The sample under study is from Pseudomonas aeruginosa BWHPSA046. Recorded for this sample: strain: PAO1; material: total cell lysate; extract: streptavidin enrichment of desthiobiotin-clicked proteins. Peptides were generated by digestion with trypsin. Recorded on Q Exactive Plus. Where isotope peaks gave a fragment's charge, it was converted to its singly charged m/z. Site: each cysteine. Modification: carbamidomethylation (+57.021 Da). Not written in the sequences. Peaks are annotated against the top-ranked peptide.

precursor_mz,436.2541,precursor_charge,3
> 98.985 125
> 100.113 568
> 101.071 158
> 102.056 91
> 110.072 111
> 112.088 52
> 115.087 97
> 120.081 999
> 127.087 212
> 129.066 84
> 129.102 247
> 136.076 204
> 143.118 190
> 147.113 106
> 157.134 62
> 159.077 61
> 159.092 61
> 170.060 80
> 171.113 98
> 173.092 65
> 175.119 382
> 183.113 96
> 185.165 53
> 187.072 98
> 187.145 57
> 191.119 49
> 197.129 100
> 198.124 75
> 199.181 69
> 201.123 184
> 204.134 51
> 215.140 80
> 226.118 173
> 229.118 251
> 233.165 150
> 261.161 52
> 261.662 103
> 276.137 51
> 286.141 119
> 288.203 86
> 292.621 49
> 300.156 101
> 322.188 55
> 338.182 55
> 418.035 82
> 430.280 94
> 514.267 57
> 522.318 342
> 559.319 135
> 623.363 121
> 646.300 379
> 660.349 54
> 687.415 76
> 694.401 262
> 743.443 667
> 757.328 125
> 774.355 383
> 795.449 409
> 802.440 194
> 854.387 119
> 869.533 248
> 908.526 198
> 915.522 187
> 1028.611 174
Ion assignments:
| m/z | ion |
|---|---|
| 175.12 | y1 +R |
| 288.20 | y2 +I |
| 522.32 | y4 +PH |
| 261.66 | y4(2+) |
| 623.36 | y5 +T |
| 694.40 | y6 +A |
| 795.45 | y7 +T |
| 908.53 | y8 +L |
| 229.12 | b2 +LD |
| 300.16 | b3 +A |
| 201.12 | a2 |
| 286.14 | internal-DAV |
| 110.07 | H immonium |
| 112.09 | R-NH3 immonium |
Ranked matches: {"LDAVLTATPHIR": "99%"}
Modifications: none
Monoisotopic mass: 1305.7405 Da
Explained intensity: 26%
Bond coverage: 9 of 11
Observed mass: 1305.740 Da